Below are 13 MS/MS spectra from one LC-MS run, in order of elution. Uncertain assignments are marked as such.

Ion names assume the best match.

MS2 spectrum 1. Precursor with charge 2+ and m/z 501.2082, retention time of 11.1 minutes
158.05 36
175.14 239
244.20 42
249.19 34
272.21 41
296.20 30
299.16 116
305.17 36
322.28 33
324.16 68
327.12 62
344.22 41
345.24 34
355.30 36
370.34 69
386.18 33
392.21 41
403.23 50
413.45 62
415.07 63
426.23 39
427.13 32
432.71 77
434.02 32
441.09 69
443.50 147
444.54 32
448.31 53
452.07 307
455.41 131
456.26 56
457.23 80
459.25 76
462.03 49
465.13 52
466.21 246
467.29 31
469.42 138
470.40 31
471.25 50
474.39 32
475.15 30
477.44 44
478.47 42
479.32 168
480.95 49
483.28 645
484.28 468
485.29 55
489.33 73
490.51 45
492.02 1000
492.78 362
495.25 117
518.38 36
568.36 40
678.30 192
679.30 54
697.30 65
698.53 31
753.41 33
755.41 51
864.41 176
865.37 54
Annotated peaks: {"y2": 244.20, "y4": 518.38, "y5": 678.30, "y6": 864.41, "b2": 324.16, "y3-18": 386.18, "b3-18": 466.21, "a2": 296.20, "precursor-18^2": 492.02, "b3-18 M+1": 467.29, "y5 M+1": 679.30, "y6 M+1": 865.37}
First choice: HWC[+57.0215]NC[+57.0215]PK (prob. 90%)
Modifications: carbamidomethylation on C3 and carbamidomethylation on C5; Precursor error: +1.1 ppm; Cleavages seen: 4 of 6; Stretches of unproven order: N4-C5, P6-K7

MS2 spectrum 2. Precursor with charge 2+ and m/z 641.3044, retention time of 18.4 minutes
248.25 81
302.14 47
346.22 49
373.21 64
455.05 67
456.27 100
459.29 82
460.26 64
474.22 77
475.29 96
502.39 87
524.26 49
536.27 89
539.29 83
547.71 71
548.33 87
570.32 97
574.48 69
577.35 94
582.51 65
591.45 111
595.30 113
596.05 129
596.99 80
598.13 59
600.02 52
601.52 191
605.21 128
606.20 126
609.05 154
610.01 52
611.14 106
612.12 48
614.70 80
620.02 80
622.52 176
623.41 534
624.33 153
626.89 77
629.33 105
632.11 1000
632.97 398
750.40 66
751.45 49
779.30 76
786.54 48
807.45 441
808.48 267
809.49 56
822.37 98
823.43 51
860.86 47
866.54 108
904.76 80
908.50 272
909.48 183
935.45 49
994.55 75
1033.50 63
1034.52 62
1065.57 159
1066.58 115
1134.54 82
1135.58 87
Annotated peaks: {"y2": 248.25, "y4": 475.29, "y5": 622.52, "y10^2": 548.33, "b3": 302.14, "b4": 373.21, "b5": 474.22, "b8": 807.45, "b11": 1135.58, "b5-18": 456.27, "a8": 779.30, "precursor-18^2": 632.11}
First choice: VSDATGQ[+0.9840]M[+15.9949]NLTK (prob. 60%); or VSDATGQM[+15.9949]N[+0.9840]LTK (prob. 30%)

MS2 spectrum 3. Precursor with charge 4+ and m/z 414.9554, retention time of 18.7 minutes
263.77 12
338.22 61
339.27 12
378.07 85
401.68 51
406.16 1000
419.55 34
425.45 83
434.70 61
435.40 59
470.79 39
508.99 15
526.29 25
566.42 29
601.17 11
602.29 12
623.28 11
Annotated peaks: {"y2": 338.22, "y4": 526.29, "b7^2": 435.40, "b9^2": 566.42, "b9^3": 378.07}
First choice: TKPREEQFN[+0.9840]STYR (prob. 45%); or TKPREEQ[+0.9840]FNSTYR (prob. 10%); or something else (prob. 45%)

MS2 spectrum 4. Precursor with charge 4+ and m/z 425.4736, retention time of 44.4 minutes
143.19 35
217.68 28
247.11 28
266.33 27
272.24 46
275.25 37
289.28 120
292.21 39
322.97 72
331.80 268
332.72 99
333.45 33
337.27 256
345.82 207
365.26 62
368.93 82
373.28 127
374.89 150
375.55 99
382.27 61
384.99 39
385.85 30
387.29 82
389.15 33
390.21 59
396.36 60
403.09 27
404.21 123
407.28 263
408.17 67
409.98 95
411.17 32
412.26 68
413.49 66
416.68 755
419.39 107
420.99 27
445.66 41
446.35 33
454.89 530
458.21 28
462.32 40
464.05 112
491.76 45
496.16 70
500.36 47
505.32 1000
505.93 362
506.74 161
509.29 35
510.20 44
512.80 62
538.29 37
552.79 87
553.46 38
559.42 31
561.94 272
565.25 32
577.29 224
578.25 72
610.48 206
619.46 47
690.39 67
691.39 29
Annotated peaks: {"y2": 272.24, "y7^2": 454.89, "y8^2": 505.32, "y9^2": 561.94, "b2": 292.21, "b4": 462.32, "b5": 577.29, "b5^2": 289.28, "b6": 690.39, "b6^2": 345.82, "y10-18^2": 610.48, "b7-18^2": 387.29, "b5 M+1": 578.25, "b6 M+1": 691.39}
First choice: YKGLN[+0.9840]LTEDTYKPR (prob. 99%)
Modifications: deamidation on N5; Precursor error: +1.7 ppm; Cleavages seen: 6 of 13; Stretches of unproven order: Y1-K2, G3-L4, E8-K12, P13-R14

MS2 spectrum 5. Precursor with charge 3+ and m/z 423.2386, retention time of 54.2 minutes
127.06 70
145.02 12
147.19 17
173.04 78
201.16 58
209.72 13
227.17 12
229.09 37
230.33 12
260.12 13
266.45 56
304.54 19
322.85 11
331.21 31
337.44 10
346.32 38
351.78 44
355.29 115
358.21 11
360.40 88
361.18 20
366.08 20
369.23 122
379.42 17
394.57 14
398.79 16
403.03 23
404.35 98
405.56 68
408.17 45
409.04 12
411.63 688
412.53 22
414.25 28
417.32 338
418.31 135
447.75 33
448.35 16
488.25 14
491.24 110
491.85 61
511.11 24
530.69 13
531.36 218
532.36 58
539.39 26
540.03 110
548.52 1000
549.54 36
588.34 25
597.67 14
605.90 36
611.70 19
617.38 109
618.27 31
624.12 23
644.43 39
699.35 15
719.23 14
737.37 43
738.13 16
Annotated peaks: {"y3": 331.21, "y4": 418.31, "y5": 531.36, "y6": 644.43, "y8^2": 447.75, "y9^2": 491.24, "y10^2": 548.52, "y11^2": 605.90, "y11^3": 404.35, "b2": 173.04, "b5": 511.11, "b7": 737.37, "b7^2": 369.23, "precursor-18^3": 417.32, "y5 M+1": 532.36}
First choice: GN[+0.9840]NSHILLSALK (prob. 90%); or GNN[+0.9840]SHILLSALK (prob. 5%)
Modifications: deamidation on N2; Precursor error: +0.6 ppm; Cleavages seen: 9 of 11; Stretches of unproven order: A10-K12

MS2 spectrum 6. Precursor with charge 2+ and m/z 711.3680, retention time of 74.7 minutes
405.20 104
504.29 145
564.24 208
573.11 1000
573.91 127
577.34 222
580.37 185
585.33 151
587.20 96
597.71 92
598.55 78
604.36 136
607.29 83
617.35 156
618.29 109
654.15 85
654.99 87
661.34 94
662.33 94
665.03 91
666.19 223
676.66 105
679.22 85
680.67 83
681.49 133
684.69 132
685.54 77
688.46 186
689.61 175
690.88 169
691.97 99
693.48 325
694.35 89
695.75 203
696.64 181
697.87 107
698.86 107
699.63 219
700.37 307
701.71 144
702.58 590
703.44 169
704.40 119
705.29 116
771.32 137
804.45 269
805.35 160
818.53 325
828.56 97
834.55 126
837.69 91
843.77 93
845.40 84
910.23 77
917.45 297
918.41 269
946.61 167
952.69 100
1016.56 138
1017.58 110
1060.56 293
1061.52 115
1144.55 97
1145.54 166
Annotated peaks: {"y5": 577.34, "y7": 818.53, "y8": 946.61, "y9": 1060.56, "y10^2": 580.37, "b5": 604.36, "b7": 845.40, "b5-17": 587.20, "b6-17": 700.37, "b10-18": 1144.55, "b10-17": 1145.54, "precursor-18^2": 702.58}
First choice: FDVNQLQN[+0.9840]TTIK (prob. 95%)
Modifications: deamidation on N8; Precursor error: +1.2 ppm; Cleavages seen: 5 of 11; Stretches of unproven order: F1-D2, L6-Q7, N8-K12

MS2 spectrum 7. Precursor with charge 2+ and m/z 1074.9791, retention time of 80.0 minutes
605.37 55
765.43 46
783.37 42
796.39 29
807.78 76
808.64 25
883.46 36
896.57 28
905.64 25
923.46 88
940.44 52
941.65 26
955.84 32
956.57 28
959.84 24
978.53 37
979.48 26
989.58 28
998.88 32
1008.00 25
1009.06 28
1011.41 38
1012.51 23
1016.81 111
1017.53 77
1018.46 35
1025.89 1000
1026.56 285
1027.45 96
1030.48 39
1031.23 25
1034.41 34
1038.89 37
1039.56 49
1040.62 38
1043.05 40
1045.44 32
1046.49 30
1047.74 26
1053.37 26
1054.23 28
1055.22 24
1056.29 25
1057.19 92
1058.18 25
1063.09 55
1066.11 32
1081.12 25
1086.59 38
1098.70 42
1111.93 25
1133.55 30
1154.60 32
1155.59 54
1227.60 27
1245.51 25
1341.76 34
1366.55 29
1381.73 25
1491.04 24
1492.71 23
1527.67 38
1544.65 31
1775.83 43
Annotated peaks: {"y5": 605.37, "y6": 765.43, "y8": 923.46, "y9": 1086.59, "y16": 1775.83, "b10-18": 1045.44, "b13-18": 1366.55, "precursor-18^2": 1066.11}
First choice: NC[+57.0215]VSSGGQC[+57.0215]LYSAC[+57.0215]PIFTK (prob. 90%)
Modifications: carbamidomethylation on C2, carbamidomethylation on C9 and carbamidomethylation on C14; Precursor error: -0.1 ppm; Cleavages seen: 5 of 18; Stretches of unproven order: N1-V3, S4-L10, S12-A13, P15-K19

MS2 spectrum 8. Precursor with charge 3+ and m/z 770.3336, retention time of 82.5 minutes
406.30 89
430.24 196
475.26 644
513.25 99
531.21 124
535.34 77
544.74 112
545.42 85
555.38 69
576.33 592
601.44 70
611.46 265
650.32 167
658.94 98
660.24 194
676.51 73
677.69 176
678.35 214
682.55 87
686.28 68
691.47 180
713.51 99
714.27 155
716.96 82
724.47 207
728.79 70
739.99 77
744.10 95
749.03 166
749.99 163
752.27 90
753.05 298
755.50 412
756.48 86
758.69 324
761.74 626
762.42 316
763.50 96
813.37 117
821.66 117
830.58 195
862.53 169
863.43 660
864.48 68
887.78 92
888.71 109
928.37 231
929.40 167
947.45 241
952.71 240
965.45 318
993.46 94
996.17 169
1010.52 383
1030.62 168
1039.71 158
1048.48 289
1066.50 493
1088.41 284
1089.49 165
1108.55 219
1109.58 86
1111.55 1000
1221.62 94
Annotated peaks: {"y4": 406.30, "y5": 535.34, "y6": 650.32, "y7": 813.37, "y8": 928.37, "y9": 1088.41, "y9^2": 544.74, "y10^2": 601.44, "y11^2": 658.94, "y12^2": 724.47, "b4": 513.25, "b5": 676.51, "b7": 862.53, "b8": 993.46, "b9": 1108.55, "b10": 1221.62, "b10^2": 611.46, "b11^2": 691.47, "b12^2": 749.03, "b13^2": 830.58, "b14^2": 887.78, "b15^2": 952.71, "b16^2": 996.17, "b17^2": 1039.71, "b11-18^2": 682.55, "b12-18^2": 739.99, "b17-18^2": 1030.62, "y8 M+1": 929.40, "y9 M+1": 1089.49, "b9 M+1": 1109.58}
First choice: RIQN[+0.9840]YSVMDIC[+57.0215]DYDESSGR (prob. 70%); or RIQ[+0.9840]NYSVMDIC[+57.0215]DYDESSGR (prob. 25%)

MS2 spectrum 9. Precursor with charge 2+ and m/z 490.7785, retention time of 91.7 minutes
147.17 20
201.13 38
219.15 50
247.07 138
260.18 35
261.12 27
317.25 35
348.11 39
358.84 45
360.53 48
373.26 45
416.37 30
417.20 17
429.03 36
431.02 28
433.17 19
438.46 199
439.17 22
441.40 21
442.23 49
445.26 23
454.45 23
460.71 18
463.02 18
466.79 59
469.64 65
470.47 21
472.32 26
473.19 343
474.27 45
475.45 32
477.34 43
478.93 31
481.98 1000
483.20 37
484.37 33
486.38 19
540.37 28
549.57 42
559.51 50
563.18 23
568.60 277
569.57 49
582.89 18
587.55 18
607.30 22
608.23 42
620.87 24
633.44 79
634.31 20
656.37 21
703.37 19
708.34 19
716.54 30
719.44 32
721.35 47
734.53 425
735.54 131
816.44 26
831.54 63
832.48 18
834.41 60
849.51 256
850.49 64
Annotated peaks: {"y2": 260.18, "y3": 373.26, "y5": 633.44, "y5^2": 317.25, "y6": 734.53, "y7": 849.51, "b2": 247.07, "b3": 348.11, "b5": 608.23, "b6": 721.35, "b7": 834.41, "y6-18": 716.54, "y7-18": 831.54, "b6-18": 703.37, "b7-18": 816.44, "a2": 219.15, "precursor-18^2": 481.98, "y5 M+1": 634.31, "y6 M+1": 735.54, "y7 M+1": 850.49}
First choice: MDTFLLIK (prob. 99%)
Modifications: none; Precursor error: +1.2 ppm; Cleavages seen: 6 of 7; Stretches of unproven order: F4-L5

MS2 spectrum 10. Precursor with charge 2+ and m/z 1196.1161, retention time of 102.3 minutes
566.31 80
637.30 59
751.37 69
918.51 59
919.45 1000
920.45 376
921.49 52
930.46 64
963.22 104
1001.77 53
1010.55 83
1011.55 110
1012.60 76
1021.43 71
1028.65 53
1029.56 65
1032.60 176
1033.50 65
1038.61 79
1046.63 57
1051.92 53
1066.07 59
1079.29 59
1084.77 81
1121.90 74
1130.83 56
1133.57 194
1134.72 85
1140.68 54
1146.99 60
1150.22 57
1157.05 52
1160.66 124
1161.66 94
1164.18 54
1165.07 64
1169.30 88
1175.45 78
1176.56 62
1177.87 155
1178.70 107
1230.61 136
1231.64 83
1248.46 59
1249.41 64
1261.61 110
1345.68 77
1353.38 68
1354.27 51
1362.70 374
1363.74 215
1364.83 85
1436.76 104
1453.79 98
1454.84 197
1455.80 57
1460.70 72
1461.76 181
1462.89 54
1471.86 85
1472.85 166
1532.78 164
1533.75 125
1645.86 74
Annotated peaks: {"y4": 566.31, "y5": 637.30, "y8": 919.45, "y9": 1032.60, "y10": 1133.57, "y11": 1261.61, "y12": 1362.70, "y13": 1461.76, "y14": 1532.78, "y15": 1645.86, "b9": 930.46, "b10": 1029.56, "b14": 1472.85, "y12-17": 1345.68, "b10-18": 1011.55, "b14-18": 1454.84, "y8 M+1": 920.45, "y9 M+1": 1033.50, "y10 M+1": 1134.72, "y12 M+1": 1363.74, "y13 M+1": 1462.89, "y14 M+1": 1533.75}
First choice: VN[+0.9840]LTTN[+0.9840]TIAVTQTLPNAAYNNR (prob. 90%)
Modifications: deamidation on N2 and deamidation on N6; Precursor error: +4.1 ppm; Cleavages seen: 10 of 21; Stretches of unproven order: V1-T7, P15-A17, Y19-R22

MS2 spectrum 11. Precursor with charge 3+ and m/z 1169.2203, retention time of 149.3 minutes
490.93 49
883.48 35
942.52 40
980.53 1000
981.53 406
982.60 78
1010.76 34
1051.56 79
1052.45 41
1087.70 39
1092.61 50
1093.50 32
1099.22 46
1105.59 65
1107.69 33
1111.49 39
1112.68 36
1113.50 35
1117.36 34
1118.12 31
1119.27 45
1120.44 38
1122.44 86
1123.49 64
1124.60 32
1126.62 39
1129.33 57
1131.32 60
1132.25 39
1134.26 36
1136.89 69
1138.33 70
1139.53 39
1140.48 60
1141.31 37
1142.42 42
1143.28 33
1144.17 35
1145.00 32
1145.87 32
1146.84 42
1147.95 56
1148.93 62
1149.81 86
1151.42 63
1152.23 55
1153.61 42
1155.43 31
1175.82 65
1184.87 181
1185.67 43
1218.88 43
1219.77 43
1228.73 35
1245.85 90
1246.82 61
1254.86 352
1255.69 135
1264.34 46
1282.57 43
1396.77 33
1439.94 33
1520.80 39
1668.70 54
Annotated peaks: nothing assigned
First choice: none found

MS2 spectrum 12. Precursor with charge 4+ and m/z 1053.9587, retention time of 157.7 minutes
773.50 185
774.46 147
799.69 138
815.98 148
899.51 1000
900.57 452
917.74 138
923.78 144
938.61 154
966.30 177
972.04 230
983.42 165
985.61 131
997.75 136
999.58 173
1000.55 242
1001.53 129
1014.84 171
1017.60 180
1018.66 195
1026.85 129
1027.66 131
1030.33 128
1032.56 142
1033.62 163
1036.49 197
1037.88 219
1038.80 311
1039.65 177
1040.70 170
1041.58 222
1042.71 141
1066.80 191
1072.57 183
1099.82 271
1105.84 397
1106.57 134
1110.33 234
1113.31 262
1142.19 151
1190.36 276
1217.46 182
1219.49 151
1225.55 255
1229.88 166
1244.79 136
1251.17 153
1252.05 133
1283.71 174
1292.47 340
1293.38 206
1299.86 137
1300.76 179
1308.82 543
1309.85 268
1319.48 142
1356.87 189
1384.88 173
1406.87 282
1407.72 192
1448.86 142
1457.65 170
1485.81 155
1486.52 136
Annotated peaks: {"y8": 899.51, "y9": 1000.55, "y12": 1300.76, "y20^2": 1066.80, "y21^2": 1110.33, "y22^2": 1190.36, "y24^2": 1292.47, "y26^2": 1384.88, "b10": 1217.46, "b14^2": 815.98, "b18^2": 1041.58, "b23^2": 1308.82, "b25^2": 1406.87, "b27^2": 1485.81, "y8 M+1": 900.57, "y9 M+1": 1001.53}
First choice: GC[+57.0215]HESC[+57.0215]LDEEVEGQGFC[+57.0215]SGPGWDPVTGWGTPNFPALLK, carrying a sodium ion in place of a proton (+21.982 Da) at an undetermined site (prob. 40%); or something else (prob. 60%)

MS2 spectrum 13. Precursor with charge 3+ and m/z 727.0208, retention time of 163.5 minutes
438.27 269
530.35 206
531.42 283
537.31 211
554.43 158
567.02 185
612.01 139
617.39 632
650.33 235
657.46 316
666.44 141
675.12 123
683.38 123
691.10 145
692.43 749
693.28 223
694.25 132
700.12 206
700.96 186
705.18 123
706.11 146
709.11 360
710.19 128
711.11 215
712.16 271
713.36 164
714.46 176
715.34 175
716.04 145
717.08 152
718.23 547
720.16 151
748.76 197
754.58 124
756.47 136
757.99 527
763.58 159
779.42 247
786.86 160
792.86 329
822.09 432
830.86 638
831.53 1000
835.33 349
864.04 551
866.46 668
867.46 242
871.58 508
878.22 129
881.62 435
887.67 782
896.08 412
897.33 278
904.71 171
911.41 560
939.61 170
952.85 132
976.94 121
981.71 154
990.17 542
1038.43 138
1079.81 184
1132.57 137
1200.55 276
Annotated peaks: {"y4": 438.27, "y5": 537.31, "y6": 650.33, "y7": 779.42, "y8": 866.46, "y11^2": 612.01, "y16^2": 939.61, "y17^2": 990.17, "b10": 1200.55, "b11^2": 657.46, "b14^2": 822.09, "b15^2": 871.58, "b13-18^2": 756.47, "y8 M+1": 867.46}
First choice: SLTFN[+0.9840]ETYQDISELVYGAK (prob. 45%); or SLTFNETYQ[+0.9840]DISELVYGAK (prob. 40%); or something else (prob. 15%)

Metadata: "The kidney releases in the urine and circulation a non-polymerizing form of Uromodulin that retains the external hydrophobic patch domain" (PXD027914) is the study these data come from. Sample: Homo sapiens. Experimental condition: method: Orbitrap Fusion Lumos, trypsin digest, CID. Peptides were produced with trypsin as the protease. Peptide fragmentation: CID. Expect fragment mass errors of up to 0.5 m/z.